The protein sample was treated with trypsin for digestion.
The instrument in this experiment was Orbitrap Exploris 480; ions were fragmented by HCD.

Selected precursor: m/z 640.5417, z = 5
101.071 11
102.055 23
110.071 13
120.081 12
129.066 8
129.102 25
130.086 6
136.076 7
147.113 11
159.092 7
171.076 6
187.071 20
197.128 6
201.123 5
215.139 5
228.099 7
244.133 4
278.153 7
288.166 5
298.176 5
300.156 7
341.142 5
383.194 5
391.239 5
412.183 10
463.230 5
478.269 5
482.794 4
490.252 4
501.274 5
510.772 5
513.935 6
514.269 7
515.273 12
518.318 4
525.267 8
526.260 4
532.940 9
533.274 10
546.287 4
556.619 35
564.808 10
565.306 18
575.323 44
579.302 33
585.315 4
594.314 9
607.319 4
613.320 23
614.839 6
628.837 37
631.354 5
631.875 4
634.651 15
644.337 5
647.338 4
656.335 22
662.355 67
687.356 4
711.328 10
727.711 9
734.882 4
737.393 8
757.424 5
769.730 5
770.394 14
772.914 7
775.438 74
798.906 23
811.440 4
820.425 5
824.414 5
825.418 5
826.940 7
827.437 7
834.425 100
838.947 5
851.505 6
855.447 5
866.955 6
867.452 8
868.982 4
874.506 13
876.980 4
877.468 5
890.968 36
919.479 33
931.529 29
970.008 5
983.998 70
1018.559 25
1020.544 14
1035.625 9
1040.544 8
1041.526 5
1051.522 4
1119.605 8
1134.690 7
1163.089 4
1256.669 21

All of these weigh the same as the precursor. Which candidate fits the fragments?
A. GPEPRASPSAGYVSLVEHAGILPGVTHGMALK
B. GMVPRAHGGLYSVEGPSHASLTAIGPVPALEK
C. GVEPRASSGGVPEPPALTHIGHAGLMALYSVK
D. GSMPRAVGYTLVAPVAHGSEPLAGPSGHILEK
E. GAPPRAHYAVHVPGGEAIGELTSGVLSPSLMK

Answer E: GAPPRAHYAVHVPGGEAIGELTSGVLSPSLMK. Match counts for b and y ions: 2 for A, 1 for B, 3 for C, 1 for D and 31 for E.

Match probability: 0.98
Annotated peaks: y(1)+ (147.11) | y(2)+ (278.15) | y(3)+ (391.24) | y(4)+ (478.27) | y(5)+ (575.32) | y(5)++ (288.17) | y(6)+ (662.36) | y(7)+ (775.44) | y(8)+ (874.51) | y(9)+ (931.53) | y(10)+ (1018.56) | y(11)+ (1119.61) | b(2)+ (129.07) | b(10)+ (1020.54) | b(10)++ (510.77) | b(11)++ (579.30) | b(12)+ (1256.67) | b(12)++ (628.84) | b(16)++ (798.91) | b(16)+++ (532.94) | b(17)++ (834.43) | b(17)+++ (556.62) | b(18)++ (890.97) | b(18)+++ (594.31) | b(19)++ (919.48) | b(19)+++ (613.32) | b(20)++ (984.00) | b(20)+++ (656.34) | b(21)++ (1040.54) | b(22)+++ (727.71) | b(24)++ (1163.09) | y(1)-H2O+ (129.10) | y(1)-NH3+ (130.09) | y(7)-H2O+ (757.42) | y(10)-NH3++ (501.27) | b(17)-H2O++ (825.42) | a(2)+ (101.07) | int(GE) (187.07) | int(VP) (197.13) | int(LS) (201.12) | int(LT) (215.14) | int(LSP) (298.18) | int(IGE) (300.16) | int(PGGEA) (412.18) | int(PGGEAI) (525.27) | immonium E (102.06) | immonium H (110.07) | immonium Y (136.08) | b(16)+++ isotope (533.27)